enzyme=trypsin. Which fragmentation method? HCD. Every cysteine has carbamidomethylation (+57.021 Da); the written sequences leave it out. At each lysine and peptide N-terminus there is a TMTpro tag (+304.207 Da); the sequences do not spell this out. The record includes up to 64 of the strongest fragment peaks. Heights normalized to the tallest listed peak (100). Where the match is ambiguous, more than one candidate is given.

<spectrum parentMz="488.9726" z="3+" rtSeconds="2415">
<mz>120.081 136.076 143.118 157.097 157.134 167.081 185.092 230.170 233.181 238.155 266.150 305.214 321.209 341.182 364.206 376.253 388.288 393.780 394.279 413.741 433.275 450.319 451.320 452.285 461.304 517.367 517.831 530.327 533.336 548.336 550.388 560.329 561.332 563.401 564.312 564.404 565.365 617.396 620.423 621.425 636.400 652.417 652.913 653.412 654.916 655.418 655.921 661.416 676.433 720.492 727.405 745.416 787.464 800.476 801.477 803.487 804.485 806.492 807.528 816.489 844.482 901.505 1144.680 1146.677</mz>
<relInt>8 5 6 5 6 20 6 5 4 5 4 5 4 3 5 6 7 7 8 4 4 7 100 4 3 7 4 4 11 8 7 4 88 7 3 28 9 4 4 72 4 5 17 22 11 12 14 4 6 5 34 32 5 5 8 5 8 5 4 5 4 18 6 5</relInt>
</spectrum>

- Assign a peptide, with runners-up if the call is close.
  AGGAPSVGIK (99%)

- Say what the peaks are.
  157.097 [VG internal] | 167.081 [PS-H2O internal] | 185.092 [PS internal] | 305.214 [tag ion] | 341.182 [PSVG internal] | 376.253 [b1] | 433.275 [b2] | 451.320 [y1] | 533.336 [a4] | 561.332 [b4] | 564.404 [y2] | 621.425 [y3] | 720.492 [y4] | 727.405 [b6-H2O] | 745.416 [b6] | 807.528 [y5] | 816.489 [a7] | 844.482 [b7] | 901.505 [b8]

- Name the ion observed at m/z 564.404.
  That peak, m/z 564.404, is y2: the last 2 residues (IK), charge 1+.

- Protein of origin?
  Proteasome subunit alpha type-2 (Psma2, P49722), residues 30 to 39.